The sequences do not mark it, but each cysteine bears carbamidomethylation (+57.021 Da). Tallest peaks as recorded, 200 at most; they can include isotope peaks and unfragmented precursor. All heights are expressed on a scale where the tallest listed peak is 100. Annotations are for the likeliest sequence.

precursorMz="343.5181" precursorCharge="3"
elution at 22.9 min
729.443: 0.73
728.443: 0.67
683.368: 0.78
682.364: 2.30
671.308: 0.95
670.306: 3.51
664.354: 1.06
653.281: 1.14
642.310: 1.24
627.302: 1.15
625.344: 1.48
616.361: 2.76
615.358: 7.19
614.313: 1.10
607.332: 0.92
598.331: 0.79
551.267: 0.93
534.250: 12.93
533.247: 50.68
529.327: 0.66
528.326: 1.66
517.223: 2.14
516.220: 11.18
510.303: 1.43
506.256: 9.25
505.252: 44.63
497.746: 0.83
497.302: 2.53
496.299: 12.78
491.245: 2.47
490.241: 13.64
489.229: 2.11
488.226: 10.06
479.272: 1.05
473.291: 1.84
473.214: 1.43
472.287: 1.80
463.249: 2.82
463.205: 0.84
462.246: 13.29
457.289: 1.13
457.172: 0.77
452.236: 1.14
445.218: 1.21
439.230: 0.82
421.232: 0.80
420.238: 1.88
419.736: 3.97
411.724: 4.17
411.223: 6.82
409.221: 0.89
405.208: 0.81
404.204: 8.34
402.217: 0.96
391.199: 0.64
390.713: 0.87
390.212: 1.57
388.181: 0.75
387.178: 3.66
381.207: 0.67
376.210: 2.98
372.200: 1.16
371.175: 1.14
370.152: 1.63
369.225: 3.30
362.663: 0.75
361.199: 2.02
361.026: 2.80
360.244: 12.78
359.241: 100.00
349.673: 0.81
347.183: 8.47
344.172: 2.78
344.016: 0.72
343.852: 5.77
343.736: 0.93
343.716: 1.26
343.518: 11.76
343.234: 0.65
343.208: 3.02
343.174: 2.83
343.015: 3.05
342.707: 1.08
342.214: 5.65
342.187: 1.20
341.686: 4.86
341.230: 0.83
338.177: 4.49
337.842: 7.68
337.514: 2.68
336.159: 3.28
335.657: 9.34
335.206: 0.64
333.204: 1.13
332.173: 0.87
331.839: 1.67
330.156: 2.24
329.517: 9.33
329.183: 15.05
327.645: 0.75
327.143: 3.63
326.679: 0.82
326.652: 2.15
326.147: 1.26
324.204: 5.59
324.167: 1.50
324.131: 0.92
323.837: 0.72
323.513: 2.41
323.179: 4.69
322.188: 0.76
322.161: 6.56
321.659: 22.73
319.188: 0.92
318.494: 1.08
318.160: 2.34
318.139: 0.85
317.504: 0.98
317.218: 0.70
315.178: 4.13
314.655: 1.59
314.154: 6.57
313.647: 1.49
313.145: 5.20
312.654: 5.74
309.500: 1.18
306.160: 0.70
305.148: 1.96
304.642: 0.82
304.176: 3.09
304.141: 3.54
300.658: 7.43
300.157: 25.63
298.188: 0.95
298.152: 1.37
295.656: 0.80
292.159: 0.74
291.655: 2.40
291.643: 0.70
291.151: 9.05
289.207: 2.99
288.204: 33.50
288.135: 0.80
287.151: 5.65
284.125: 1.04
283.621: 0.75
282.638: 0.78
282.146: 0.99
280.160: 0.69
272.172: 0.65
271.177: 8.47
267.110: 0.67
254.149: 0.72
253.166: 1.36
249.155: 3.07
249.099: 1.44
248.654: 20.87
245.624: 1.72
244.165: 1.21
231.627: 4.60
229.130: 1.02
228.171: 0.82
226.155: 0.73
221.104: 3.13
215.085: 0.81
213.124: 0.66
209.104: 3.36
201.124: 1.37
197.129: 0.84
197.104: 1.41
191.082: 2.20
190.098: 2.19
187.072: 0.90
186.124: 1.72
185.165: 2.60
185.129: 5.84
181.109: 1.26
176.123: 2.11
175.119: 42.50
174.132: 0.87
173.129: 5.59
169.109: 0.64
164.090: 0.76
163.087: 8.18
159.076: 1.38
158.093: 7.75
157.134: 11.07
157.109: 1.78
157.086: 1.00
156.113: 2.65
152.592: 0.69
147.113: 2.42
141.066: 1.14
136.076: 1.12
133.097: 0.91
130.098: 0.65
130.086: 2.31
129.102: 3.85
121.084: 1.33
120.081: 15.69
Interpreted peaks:
175.119 y1+ +R
288.204 y2+ +L
359.241 y3+ +A
496.299 y4+ +H
248.654 y4++
625.344 y5+ +E
682.364 y6+ +G
341.686 y6++
419.736 y7++ +R
280.160 y7+++
191.082 b1+ +[Carbamyl]-F
347.183 b2+ +R
404.204 b3+ +G
533.247 b4+ +E
670.306 b5+ +H
335.657 b5++
371.175 b6++ +A
157.109 y1-H2O+
158.093 y1-NH3+
271.177 y2-NH3+
341.230 y3-H2O+
479.272 y4-NH3+
607.332 y5-H2O+
664.354 y6-H2O+
411.223 y7-NH3++
330.156 b2-NH3+
387.178 b3-NH3+
516.220 b4-NH3+
653.281 b5-NH3+
326.652 b5-H2O++
327.143 b5-NH3++
362.663 b6-NH3++
163.087 a1+
319.188 a2+
376.210 a3+
505.252 a4+
642.310 a5+
337.514 precursor-H2O+++
337.842 precursor-NH3+++
343.518 precursor+++
157.134 internal AL-CO
159.076 internal GE-CO
181.109 internal HA-CO
185.129 internal AL
187.072 internal GE
209.104 internal HA
249.099 internal EH-H2O
267.110 internal EH
322.188 internal HAL
324.131 internal GEH
343.174 internal RGE
120.081 immonium F
121.084 immonium F M+1
164.090 a1+ M+1
176.123 y1+ M+1
249.155 y4++ M+1
289.207 y2+ M+1
327.645 b5-NH3++ M+1
336.159 b5++ M+1
338.177 precursor-NH3+++ M+1
342.187 y6++ M+1
343.852 precursor+++ M+1
360.244 y3+ M+1
388.181 b3-NH3+ M+1
405.208 b3+ M+1
411.724 y7-NH3++ M+1
420.238 y7++ M+1
497.302 y4+ M+1
506.256 a4+ M+1
517.223 b4-NH3+ M+1
534.250 b4+ M+1
671.308 b5+ M+1
683.368 y6+ M+1
Ranking:
1. [Carbamyl]-FRGEHALR, probability 99%
Modified residues: carbamylation on the N-terminus; Chemical formula: C44H69N17O12; Calculated monoisotopic mass: 1027.5312 Da; Error: +1.3 ppm; Taxon: Homo sapiens; Neutral mass: 1027.532 Da; Residues whose order the peaks leave open: none

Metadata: The sample was obtained from Homo sapiens. The sample: clinical group: histologically normal; time: adult; material: CD4+ T cells; extract: basic reversed-phase peptide fractionation; method: basic reversed-phase fractionation, LTQ Orbitrap Elite; fraction: 18. Peptides were generated by digestion with trypsin. Tandem mass spectra were obtained by HCD.